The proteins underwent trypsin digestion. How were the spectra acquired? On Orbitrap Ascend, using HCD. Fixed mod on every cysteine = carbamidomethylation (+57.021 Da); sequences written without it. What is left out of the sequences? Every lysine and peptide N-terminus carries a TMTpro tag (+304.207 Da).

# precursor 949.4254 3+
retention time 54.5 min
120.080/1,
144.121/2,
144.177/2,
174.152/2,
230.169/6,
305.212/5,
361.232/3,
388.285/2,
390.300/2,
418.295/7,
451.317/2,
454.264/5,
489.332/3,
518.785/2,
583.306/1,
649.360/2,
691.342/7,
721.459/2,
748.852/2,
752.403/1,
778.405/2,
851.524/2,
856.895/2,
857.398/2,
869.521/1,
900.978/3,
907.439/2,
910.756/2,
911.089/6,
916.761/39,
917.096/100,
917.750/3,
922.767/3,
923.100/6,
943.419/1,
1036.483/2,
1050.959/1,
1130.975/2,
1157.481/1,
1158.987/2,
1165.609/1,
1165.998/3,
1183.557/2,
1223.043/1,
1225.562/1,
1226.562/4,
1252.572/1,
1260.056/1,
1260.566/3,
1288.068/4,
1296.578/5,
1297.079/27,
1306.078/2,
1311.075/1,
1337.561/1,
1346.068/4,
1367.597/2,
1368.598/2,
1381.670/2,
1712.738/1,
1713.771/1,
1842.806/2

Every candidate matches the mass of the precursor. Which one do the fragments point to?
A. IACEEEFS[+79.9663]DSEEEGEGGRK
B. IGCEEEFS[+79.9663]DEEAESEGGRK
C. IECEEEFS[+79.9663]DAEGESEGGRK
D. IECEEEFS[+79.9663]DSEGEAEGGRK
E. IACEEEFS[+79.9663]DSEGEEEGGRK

Selected: A, IACEEEFS[+79.9663]DSEEEGEGGRK.

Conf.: confident, 99%
Assigned peaks: y1 451.32, y4 721.46, y4 2+ 361.23, y6 2+ 454.26, y7 2+ 518.79, y8 1165.61, y8 2+ 583.31, y10 1381.67, y10 2+ 691.34, y11 2+ 748.85, b1 418.30, b2 489.33, b3 649.36, b4 778.41, b5 907.44, b6 1036.48, b7 1183.56, y13-H3PO4 2+ 856.90, y18-H3PO4 2+ 1166.00, b8-H3PO4 1252.57, b9-H3PO4 1367.60, a1 390.30, parent-H3PO4 3+ 916.76, parent-H2O 3+ 943.42, imm. F 120.08, whole tag 305.21, y13-H3PO4 2+ iso1 857.40, parent-H3PO4 3+ iso1 917.10, b9-H3PO4 iso1 1368.60